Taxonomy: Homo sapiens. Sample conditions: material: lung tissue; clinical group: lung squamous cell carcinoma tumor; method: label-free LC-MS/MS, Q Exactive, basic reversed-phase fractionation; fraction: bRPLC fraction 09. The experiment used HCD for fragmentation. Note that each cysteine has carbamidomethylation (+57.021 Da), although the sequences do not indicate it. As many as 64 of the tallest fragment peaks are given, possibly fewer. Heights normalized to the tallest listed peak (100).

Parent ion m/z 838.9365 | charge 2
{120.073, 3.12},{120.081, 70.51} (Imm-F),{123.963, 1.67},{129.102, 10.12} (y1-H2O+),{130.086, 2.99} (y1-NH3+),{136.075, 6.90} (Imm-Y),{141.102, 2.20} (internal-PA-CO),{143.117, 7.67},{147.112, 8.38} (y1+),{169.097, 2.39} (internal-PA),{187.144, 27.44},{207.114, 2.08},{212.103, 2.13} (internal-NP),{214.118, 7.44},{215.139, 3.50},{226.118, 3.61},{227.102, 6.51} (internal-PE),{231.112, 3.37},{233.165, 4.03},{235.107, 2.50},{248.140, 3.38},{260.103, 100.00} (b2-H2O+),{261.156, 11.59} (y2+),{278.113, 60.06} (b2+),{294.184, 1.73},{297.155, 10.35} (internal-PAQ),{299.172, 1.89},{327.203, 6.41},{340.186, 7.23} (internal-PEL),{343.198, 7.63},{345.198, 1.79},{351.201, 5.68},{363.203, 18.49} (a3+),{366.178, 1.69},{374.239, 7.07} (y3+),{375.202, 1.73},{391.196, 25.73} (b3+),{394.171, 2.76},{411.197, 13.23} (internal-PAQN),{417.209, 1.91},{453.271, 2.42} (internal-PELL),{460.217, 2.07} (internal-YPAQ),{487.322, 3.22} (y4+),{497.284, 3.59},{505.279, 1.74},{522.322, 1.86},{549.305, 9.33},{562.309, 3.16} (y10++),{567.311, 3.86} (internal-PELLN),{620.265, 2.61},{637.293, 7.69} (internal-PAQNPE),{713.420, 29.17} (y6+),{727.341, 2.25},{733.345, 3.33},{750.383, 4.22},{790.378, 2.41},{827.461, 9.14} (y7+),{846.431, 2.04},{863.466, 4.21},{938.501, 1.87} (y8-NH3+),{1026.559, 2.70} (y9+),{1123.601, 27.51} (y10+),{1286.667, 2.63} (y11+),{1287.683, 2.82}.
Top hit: [Carbamyl]-SFIYPAQNPELLNK
Estimated confidence: 0.99
Competing matches: none
Elemental formula: C77H117N19O23; Monoisotopic mass: 1675.8570 Da; Error: +0.9 ppm; Bonds covered: 10 of 13; Taxon: Homo sapiens; Order taken from the database: S1-F2, A6-Q7, P9-E10